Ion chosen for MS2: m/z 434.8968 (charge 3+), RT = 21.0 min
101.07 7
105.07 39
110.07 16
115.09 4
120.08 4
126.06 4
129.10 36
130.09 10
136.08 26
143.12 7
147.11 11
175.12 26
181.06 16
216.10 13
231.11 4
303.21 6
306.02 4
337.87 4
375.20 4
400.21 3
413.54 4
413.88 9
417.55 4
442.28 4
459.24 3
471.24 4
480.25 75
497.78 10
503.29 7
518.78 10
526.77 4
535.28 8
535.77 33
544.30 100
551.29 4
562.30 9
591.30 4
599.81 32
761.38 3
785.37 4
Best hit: SQGLREEAERK
Probability correct: 99%
Mods: none
Chemical formula: C52H91N19O20
Monoisotopic mass: 1301.6688 Da
Mass error: -0.2 ppm
Intensity explained: 40%
Bond coverage: 6 of 10
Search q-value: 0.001
From protein: Huntingtin-interacting protein 1-related protein (HIP1R, O75146)
Position in protein: 429-439
Taxon: Homo sapiens
Neutral mass: 1301.669 Da
Residues the ladder does not order: S1-Q2, G3-L4, A8-E9
Ion assignments: 147.11 [y1]; 303.21 [y2]; 503.29 [y4]; 761.38 [y6]; 459.24 [y7^2]; 544.30 [y9^2]; 216.10 [b2]; 129.10 [y1-18]; 130.09 [y1-17]; 599.81 [y10-17^2]; 101.07 [immonium Q]

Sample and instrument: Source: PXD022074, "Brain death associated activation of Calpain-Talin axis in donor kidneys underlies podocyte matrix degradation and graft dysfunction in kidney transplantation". Derived from Homo sapiens. Experimental condition: run type: fraction series; material: kidney cortex biopsy, pooled; fraction: gel slice 06. Protein cleavage by trypsin. The instrument in this experiment was Q Exactive HF.